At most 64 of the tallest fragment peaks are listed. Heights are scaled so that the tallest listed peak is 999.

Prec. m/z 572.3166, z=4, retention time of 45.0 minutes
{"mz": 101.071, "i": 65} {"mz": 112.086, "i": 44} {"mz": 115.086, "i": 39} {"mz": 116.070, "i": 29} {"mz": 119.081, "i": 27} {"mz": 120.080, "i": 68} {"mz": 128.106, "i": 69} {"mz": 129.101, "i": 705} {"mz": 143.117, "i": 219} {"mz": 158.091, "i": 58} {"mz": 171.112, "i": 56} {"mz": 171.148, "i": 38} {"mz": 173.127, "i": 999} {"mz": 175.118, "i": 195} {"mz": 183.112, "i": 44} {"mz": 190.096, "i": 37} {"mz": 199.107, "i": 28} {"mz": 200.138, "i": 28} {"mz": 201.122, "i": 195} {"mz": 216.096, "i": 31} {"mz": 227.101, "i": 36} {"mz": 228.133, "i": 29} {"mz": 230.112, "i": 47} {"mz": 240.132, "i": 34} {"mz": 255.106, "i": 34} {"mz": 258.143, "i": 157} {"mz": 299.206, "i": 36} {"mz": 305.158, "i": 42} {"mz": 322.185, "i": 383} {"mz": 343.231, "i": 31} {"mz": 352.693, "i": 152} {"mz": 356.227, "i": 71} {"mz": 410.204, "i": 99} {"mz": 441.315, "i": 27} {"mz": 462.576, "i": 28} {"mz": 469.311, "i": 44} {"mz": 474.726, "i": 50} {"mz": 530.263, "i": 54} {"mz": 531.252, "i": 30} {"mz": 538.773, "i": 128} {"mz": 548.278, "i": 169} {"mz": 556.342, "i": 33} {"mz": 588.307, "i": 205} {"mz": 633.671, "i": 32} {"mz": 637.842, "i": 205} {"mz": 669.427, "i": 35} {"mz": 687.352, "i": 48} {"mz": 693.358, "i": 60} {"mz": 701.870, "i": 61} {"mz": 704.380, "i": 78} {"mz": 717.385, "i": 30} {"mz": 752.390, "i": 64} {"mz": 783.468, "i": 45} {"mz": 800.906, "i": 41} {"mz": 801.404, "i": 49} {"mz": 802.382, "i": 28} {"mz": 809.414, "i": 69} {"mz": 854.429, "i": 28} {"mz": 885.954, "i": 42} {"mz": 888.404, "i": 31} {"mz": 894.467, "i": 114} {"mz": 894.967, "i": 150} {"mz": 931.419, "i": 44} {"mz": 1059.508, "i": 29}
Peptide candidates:
1) SLGLKGINTQVVKEDRPEFR (0.99)
Mods: none | Theoretical neutral mass: 2285.2492 Da | Mass error: -5.2 ppm | Intensity explained: 80% | Protein match: Large ribosomal subunit protein uL30 (rpmD, P46789) | Taxon: Streptomyces coelicolor | Residues whose order the peaks leave open: S1-L2, L4-K5, P17-E18
Peak identities: {"101.07": "Q immonium", "112.09": "R-NH3 immonium", "120.08": "F immonium", "143.12": "LG-CO internal", "158.09": "y1-NH3", "171.11": "LG internal", "173.13": "a2", "175.12": "y1", "183.11": "b2-H2O", "199.11": "PE-CO internal", "200.14": "IN-CO internal", "201.12": "b2", "216.10": "NT internal", "227.10": "PE internal", "228.13": "IN internal", "230.11": "TQ internal", "240.13": "b3-H2O", "258.14": "b3", "299.21": "GLK internal", "305.16": "y2-NH3", "322.19": "y2", "352.69": "y5(2+)", "356.23": "GLKG internal", "410.20": "y6(2+)", "474.73": "y7(2+)", "530.26": "y4-H2O", "531.25": "y4-NH3", "538.77": "y8(2+)", "548.28": "y4", "556.34": "b6", "588.31": "y9(2+)", "637.84": "y10(2+)", "669.43": "b7", "687.35": "y5-NH3", "693.36": "y11-NH3(2+)", "701.87": "y11(2+)", "704.38": "y5", "752.39": "y12(2+)", "783.47": "b8", "800.91": "y13-NH3(2+)", "801.40": "y13-NH3(2+) M+1", "802.38": "y6-NH3", "809.41": "y13(2+)", "885.95": "y15-NH3(2+)", "894.47": "y15(2+)", "894.97": "y15(2+) M+1", "931.42": "y7-NH3", "1059.51": "y8-NH3"}

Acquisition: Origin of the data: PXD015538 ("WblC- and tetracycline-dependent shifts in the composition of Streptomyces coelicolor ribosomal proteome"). The sample derives from Streptomyces coelicolor A3(2). Recorded for this sample: strain: A3(2); material: 70S ribosome fraction; genotype: wild type; treatment: untreated. For digestion, trypsin was used. Instrument: Q Exactive, HCD.